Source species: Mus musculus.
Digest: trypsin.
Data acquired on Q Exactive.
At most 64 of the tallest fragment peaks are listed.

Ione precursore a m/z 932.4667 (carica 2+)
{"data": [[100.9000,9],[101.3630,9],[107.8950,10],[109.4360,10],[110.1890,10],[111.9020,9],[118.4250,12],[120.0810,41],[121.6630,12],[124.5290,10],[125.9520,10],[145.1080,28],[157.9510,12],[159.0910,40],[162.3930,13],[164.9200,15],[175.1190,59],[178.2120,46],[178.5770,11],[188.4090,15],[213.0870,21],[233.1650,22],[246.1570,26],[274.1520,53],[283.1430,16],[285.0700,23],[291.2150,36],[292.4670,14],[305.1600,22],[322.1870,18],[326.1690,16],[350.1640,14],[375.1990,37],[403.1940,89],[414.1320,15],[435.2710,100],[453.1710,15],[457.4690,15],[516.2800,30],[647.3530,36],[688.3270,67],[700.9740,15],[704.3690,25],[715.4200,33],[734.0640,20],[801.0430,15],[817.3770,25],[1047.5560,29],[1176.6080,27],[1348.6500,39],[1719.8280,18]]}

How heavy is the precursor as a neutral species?
Computed: 1862.919 Da. Method: (m/z − 1.00728) × 2.

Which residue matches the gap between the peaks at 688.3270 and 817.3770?
Spacing 129.0500 -> glutamate (E), residue mass 129.0426.

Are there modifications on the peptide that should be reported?
Yes, list an iTRAQ 4-plex tag on the N-terminus.

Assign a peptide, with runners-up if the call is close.
(itraq4)-EELGDEWLTPDLFR
Confidence: very high

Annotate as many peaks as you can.
175.1190 y1
322.1870 y2
435.2710 y3
647.3530 y5
1047.5560 y8
1176.6080 y9
1348.6500 y11
274.1520 b1
403.1940 b2
516.2800 b3
688.3270 b5
817.3770 b6
305.1600 y2-NH3
246.1570 a1
375.1990 a2
213.0870 internal-PD
326.1690 internal-PDL
120.0810 immonium F
159.0910 immonium W
145.1080 tag ion

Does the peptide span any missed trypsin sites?
No.